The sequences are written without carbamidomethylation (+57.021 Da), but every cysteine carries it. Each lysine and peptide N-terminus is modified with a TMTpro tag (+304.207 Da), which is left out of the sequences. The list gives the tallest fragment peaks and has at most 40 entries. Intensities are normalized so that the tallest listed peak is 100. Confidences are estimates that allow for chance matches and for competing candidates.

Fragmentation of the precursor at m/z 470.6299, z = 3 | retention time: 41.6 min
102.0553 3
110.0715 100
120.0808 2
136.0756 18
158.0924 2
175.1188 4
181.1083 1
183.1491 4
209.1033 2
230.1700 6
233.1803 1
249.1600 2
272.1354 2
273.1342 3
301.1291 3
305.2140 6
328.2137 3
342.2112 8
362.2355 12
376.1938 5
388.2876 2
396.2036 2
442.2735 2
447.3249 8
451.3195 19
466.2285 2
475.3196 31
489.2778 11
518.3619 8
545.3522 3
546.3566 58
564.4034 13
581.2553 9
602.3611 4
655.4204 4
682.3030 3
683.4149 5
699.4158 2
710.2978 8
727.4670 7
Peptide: GLAHYLK [secure, 99%]
PTMs: only the fixed ones | Chemical formula: C54[13C]14H110N12[15N]4O15 | Calculated mass: 1408.8688 Da | Explained intensity: 79% | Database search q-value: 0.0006 | Observed mass: 1408.868 Da | Residues whose order the peaks leave open: none
Peak assignments: 451.32: y1; 564.40: y2; 727.47: y3; 362.24: b1; 475.32: b2; 546.36: b3; 683.41: b4; 342.21: b4^2+; 447.32: a2; 518.36: a3; 655.42: a4; 181.11: internal AH-CO; 209.10: internal AH; 273.13: internal HY-CO; 301.13: internal HY; 110.07: Imm-H; 136.08: Imm-Y; 305.21: cleaved tag

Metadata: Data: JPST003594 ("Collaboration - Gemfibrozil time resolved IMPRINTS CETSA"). Source organism: Homo sapiens. Conditions of this sample: strain: PC3; fraction: 18. Digestion: trypsin. The fragmentation method was HCD, and the measurements were made on Q Exactive.